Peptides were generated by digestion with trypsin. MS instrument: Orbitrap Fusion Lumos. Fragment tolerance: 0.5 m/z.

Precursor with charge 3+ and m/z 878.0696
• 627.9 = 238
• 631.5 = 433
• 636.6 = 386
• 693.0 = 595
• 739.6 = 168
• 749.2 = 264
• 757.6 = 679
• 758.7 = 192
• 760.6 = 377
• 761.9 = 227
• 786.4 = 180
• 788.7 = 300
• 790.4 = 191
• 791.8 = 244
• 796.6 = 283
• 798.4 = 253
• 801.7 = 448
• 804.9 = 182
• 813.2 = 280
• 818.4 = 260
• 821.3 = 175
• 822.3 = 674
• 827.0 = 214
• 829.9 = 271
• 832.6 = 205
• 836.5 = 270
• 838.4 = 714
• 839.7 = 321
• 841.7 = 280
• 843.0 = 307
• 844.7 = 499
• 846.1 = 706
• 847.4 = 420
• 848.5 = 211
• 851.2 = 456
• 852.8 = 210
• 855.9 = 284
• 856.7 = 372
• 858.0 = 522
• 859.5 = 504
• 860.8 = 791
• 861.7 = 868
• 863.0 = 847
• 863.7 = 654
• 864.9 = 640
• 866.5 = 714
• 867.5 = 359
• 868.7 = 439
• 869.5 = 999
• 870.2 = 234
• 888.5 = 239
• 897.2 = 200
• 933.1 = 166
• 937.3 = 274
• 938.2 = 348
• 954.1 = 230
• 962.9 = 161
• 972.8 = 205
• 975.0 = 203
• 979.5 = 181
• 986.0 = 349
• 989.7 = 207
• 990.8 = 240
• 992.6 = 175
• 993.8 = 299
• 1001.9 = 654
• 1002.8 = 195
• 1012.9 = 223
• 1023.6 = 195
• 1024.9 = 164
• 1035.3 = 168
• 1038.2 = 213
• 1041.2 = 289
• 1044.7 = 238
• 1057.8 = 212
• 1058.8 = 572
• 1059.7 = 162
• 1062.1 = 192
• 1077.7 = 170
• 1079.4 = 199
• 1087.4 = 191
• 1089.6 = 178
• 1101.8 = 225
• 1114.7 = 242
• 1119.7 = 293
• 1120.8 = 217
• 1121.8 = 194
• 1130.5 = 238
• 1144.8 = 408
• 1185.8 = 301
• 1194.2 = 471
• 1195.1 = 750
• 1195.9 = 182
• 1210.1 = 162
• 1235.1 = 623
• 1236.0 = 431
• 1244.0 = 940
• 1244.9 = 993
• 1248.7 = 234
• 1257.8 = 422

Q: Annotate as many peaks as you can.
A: y6 631.5, y11 1248.7, y15 2+ 859.5, b6 786.4, b11 2+ 693.0, b12 2+ 757.6, b13 2+ 822.3, b17 2+ 1058.8, b19 2+ 1144.8, b20 2+ 1194.2, b21 2+ 1244.0

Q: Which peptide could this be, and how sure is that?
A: RQEDQEEEQVLEEETENGDVVK (99%)